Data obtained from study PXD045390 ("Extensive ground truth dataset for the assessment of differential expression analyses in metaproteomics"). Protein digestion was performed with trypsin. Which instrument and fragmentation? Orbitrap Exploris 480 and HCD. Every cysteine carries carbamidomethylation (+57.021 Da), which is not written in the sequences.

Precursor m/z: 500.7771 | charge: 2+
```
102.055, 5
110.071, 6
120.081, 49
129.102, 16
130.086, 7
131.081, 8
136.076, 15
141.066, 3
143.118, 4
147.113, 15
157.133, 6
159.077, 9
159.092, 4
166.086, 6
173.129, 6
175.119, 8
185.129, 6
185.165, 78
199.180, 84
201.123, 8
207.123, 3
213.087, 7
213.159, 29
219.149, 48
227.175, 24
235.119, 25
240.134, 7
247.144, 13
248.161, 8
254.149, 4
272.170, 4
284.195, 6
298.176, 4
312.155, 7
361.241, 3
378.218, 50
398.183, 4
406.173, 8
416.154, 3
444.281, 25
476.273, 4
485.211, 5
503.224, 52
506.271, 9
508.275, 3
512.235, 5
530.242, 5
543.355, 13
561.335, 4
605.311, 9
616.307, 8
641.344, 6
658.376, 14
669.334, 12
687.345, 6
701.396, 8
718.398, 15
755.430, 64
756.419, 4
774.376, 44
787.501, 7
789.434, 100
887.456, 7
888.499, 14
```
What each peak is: 110.071 -> imm(H) | 136.076 -> imm(Y) | 199.180 -> a2 | 227.175 -> b2 | 398.183 -> int(PHY) | 406.173 -> y3 | 485.211 -> y4-H2O | 503.224 -> y4 | 616.307 -> y5 | 669.334 -> y6-H2O | 687.345 -> y6 | 774.376 -> y7 | 887.456 -> y8
First choice: LLSALPHYS
Estimated confidence: confident, 99%
PTMs: none
Calculated monoisotopic mass: 999.5389 Da
Precursor error: +0.7 ppm
Intensity explained: 27%
Bond coverage: 6 of 8
Protein's organism: Rhizobium johnstonii
Precursor neutral mass: 999.540 Da
Residues whose order the peaks leave open: H7-S9